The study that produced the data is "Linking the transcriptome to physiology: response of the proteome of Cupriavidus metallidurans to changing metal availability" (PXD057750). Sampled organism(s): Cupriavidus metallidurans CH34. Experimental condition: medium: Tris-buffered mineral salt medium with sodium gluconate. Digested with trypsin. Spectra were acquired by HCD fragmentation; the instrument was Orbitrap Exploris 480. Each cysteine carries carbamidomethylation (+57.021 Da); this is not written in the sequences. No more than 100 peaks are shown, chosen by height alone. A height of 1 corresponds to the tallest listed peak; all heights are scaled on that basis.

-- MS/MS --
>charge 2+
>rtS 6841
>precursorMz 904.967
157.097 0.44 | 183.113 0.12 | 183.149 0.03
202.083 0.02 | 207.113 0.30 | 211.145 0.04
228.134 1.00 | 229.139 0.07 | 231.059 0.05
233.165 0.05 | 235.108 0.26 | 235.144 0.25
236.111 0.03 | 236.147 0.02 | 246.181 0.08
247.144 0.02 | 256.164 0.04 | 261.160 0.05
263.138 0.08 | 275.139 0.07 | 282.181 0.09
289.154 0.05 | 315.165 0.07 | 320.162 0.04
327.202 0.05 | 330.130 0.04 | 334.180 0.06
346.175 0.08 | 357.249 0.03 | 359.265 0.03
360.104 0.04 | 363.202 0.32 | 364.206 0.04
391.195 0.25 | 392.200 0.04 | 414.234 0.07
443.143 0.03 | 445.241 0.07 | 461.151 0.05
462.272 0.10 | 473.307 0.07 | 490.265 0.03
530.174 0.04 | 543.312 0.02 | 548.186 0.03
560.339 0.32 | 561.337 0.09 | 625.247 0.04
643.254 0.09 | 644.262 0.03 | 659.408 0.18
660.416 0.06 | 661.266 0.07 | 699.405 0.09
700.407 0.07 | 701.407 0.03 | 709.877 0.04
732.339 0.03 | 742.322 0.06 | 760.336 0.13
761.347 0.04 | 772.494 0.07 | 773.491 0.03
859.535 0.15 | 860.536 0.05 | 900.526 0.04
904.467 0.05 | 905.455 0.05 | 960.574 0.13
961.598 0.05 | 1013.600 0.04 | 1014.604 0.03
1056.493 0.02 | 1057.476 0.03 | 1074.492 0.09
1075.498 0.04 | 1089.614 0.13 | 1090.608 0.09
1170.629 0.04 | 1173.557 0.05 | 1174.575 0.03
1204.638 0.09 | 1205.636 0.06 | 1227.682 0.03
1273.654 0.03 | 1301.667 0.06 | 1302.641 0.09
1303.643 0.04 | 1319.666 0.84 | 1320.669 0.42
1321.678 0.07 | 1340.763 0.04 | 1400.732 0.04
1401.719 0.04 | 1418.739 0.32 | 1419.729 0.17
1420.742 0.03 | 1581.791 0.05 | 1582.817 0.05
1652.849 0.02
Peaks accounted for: 246.18 y2 +VK, 359.27 y3 +L, 473.31 y4 +N, 560.34 y5 +S, 659.41 y6 +V, 772.49 y7 +L, 960.57 y9 +TS, 1089.61 y10 +E, 1204.64 y11 +D, 1319.67 y12 +N[+0.9840], 1418.74 y13 +V, 709.88 y13++, 1581.79 y14 +Y, 1652.85 y15 +A, 157.10 b2 +GV, 228.13 b3 +A, 391.20 b4 +Y, 490.27 b5 +V, 543.31 y5-NH3, 1301.67 y12-H2O, 1302.64 y12-NH3, 1400.73 y13-H2O, 1401.72 y13-NH3, 363.20 a4, 462.27 a5, 202.08 int SN, 207.11 int AY-CO, 231.06 int N[+0.9840]D, 235.11 int AY, 235.14 int YV-CO, 263.14 int YV, 315.17 int SNL, 327.20 int NLV, 330.13 int VN[+0.9840]D, 360.10 int N[+0.9840]DE, 414.23 int LVSN, 461.15 int N[+0.9840]DET, 229.14 b3 13C, 236.11 int AY 13C, 236.15 int YV-CO 13C, 364.21 a4 13C, 392.20 b4 13C, 660.42 y6 13C, 773.49 y7 13C, 1090.61 y10 13C, 1205.64 y11 13C, 1303.64 y12-NH3 13C, 1320.67 y12 13C, 1321.68 y12 13C2
Candidate: GVAYVN[+0.9840]DETSLVSNLVK
Conf.: very high, 99%
Runners-up: none close
Modified residues: deamidation on N6
Formula: C79H129N19O29
Theoretical neutral mass: 1807.9204 Da
Bonds covered: 13 of 16
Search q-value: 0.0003
From protein: Amino-acid-binding periplasmic abc transporter protein (Rmet_0690, Q1LQK0)